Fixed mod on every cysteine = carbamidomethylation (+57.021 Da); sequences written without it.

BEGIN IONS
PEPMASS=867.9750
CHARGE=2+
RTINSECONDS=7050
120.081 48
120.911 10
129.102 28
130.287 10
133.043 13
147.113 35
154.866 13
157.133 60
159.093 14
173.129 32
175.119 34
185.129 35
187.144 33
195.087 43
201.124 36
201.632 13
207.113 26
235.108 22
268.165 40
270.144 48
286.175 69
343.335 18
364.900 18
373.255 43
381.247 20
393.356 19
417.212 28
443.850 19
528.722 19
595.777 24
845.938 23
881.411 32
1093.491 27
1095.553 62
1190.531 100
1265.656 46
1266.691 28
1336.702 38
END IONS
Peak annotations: b3 (286.175); y9 (1095.553); a2 (157.133); y11 (1265.656); b3-H2O (268.165); y12 (1336.702); y1 (147.113); b2 (185.129); y1-H2O (129.102); b4-H2O (381.247); Imm-C(cam) (133.043)
Call: AITIAGIPQSIIECVK + a sodium ion in place of a proton (+21.982 Da) (site open)
Match probability: 40%
Could also be: something unlisted 60%

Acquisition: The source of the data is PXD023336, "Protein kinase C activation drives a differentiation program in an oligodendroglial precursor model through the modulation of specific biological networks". The analysed material came from Homo sapiens. Proteolytic enzyme: trypsin. Data were collected with HCD fragmentation on Q Exactive.